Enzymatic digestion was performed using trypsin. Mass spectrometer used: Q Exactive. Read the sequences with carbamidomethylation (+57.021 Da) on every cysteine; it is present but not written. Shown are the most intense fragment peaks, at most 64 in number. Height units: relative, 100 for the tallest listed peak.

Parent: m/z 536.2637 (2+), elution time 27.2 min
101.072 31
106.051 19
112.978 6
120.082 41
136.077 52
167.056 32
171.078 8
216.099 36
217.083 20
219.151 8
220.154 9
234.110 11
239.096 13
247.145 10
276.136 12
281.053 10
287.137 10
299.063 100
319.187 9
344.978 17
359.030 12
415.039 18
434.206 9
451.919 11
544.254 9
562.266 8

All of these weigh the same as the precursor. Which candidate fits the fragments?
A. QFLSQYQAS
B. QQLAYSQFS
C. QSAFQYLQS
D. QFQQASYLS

C. Match counts for b and y ions: 2 for A, 1 for B, 6 for C and 2 for D.

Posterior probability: 98%
Peak annotations:
101.072  a1
106.051  y1
120.082  F immonium
136.077  Y immonium
216.099  b2
217.083  y2-17
234.110  y2
276.136  FQ internal
287.137  b3
434.206  b4
544.254  b5-18
562.266  b5